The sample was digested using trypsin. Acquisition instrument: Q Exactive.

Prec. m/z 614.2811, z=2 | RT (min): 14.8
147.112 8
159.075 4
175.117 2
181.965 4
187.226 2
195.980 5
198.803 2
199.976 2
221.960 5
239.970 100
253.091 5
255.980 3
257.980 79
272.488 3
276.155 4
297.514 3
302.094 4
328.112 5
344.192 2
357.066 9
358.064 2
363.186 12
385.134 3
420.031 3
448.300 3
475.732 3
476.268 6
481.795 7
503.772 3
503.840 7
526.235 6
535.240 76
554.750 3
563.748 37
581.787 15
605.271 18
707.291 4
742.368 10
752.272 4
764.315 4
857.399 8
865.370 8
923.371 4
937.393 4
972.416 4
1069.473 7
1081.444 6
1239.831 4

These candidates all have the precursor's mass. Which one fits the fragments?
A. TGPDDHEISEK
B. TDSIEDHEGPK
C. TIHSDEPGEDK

A = TGPDDHEISEK. b and y ions matched in the spectrum: 14 for A, 3 for B and 3 for C.

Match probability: 0.90
Labelled peaks: y(1) 147.112; b(2) 159.075; internal-DH 253.091; y(2) 276.155; internal-PDD 328.112; y(3) 363.186; internal-GPDD 385.134; y(4) 476.268; y(9)-H2O²⁺ 526.235; y(9)²⁺ 535.240; y(10)-H2O²⁺ 554.750; y(10)²⁺ 563.748; p-H2O²⁺ 605.271; internal-PDDHEI 707.291; y(6) 742.368; b(7) 752.272; y(7) 857.399; b(8) 865.370; y(8) 972.416; y(9) 1069.473; b(10) 1081.444